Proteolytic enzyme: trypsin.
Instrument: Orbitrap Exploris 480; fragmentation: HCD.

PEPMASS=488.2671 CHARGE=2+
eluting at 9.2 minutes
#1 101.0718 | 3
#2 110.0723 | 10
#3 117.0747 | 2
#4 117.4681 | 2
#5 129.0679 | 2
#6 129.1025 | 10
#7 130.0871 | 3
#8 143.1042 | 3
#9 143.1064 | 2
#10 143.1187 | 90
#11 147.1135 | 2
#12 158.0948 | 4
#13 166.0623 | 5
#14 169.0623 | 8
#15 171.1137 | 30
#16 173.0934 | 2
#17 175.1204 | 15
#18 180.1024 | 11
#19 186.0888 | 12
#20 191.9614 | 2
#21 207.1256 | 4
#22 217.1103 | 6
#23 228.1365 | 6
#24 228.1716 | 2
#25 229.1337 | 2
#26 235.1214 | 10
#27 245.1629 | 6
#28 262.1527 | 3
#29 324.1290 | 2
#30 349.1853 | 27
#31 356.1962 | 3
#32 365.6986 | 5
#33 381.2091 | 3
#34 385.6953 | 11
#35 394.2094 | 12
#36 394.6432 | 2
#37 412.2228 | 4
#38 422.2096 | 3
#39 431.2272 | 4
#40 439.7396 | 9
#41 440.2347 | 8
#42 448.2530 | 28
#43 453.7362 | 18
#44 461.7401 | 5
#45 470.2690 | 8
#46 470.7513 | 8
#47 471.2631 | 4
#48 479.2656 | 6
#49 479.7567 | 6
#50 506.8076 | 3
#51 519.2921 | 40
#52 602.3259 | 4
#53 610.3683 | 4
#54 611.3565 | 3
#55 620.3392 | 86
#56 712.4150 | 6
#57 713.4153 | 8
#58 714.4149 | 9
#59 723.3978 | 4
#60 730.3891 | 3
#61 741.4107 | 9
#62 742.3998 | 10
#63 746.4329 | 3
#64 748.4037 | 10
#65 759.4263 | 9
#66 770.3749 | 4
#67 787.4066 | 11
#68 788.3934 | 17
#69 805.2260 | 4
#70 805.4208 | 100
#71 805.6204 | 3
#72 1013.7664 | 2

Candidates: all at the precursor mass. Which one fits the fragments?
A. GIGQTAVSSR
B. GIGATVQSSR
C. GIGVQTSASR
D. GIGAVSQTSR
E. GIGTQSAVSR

Choose A, GIGQTAVSSR. Counting the matched b and y ions gives 11 for A, 7 for B, 6 for C, 6 for D and 7 for E.

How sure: confident, 99%
Fragment assignments: 175.12 is y1, 262.15 is y2, 349.19 is y3, 448.25 is y4, 519.29 is y5, 620.34 is y6, 748.40 is y7, 805.42 is y8, 171.11 is b2, 228.14 is b3, 356.20 is b4, 158.09 is y1-NH3, 431.23 is y4-NH3, 602.33 is y6-H2O, 730.39 is y7-H2O, 365.70 is y7-H2O++, 787.41 is y8-H2O, 788.39 is y8-NH3, 394.21 is y8-H2O++, 143.12 is a2, 479.27 is precursor-H2O++, 479.76 is precursor-NH3++, 173.09 is internal TA, 186.09 is internal GQ, 101.07 is imm(Q)